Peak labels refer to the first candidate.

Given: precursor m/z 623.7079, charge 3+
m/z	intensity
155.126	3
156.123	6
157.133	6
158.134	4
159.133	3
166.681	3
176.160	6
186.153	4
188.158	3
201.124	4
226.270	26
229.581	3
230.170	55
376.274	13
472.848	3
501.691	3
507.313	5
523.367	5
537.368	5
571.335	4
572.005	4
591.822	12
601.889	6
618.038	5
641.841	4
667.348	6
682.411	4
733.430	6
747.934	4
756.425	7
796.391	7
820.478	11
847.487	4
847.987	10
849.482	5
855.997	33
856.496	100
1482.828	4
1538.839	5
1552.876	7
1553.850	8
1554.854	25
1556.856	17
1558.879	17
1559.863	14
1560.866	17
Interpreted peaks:
376.274 → y1 +K(tmt)
507.313 → y2 +M
667.348 → y3 +C(cam)
796.391 → y4 +E
472.848 → b2 2+ +(tmt)-K(tmt)K(tmt)
537.368 → b3 2+ +E
601.889 → b4 2+ +E
618.038 → p-NH3 3+
230.170 → cleaved tag
Proposed peptide: (tmt)-K(tmt)K(tmt)EEC(cam)MK(tmt) (probable, 90%)
Modified residues: a TMT 6/10/11-plex tag on the N-terminus, a TMT 6/10/11-plex tag on K1, a TMT 6/10/11-plex tag on K2, carbamidomethylation on C5 and a TMT 6/10/11-plex tag on K7; Formula: C70[13C]16H149N15[15N]4O21S2; Share of listed intensity explained: 21%; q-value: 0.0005; Source protein: Structural maintenance of chromosomes protein 3 (SMC3, Q9UQE7); Protein's organism: Homo sapiens; Observed mass: 1868.102 Da

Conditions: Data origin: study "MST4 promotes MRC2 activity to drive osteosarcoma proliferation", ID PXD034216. Species: Homo sapiens. Sample details: strain: SaOS-2; material: osteosarcoma cells; tmt mix: MST4 overexpression and empty vector control, three replicates each. Digestion of the proteins employed trypsin. Mass spectrometer Orbitrap Fusion, fragmentation HCD.